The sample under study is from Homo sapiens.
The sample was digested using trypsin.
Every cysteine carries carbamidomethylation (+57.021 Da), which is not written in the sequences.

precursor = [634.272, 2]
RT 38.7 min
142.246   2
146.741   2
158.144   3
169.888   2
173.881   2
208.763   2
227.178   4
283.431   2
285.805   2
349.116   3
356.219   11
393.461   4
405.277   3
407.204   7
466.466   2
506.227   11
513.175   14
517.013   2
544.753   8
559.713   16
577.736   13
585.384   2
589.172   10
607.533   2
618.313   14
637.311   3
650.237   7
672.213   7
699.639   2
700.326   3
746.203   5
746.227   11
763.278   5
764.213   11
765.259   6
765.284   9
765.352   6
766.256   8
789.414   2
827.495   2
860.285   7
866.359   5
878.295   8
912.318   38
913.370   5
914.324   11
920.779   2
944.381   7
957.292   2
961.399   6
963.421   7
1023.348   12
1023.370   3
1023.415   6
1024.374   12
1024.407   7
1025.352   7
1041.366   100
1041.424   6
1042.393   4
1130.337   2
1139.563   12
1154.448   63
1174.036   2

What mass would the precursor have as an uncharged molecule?
Computed: 1266.529 Da. Method: (m/z − 1.00728) × 2.

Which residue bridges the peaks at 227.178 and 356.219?
gap=129.041; residue=glutamate (E); residue mass=129.043

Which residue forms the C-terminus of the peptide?
The residue is lysine (K).

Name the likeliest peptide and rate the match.
ILEFDY[Phospho]EMK
Confidence in the match: near certain
Runners-up: none

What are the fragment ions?
227.178 [b2], 356.219 [b3], 407.204 [y3], 577.736 [y8²⁺], 618.313 [b5], 650.237 [y4], 765.259 [y5], 912.318 [y6], 1023.348 [y7-H2O], 1041.366 [y7], 1154.448 [y8]

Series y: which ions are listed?
y3, y4, y5, y6, y7 and y8.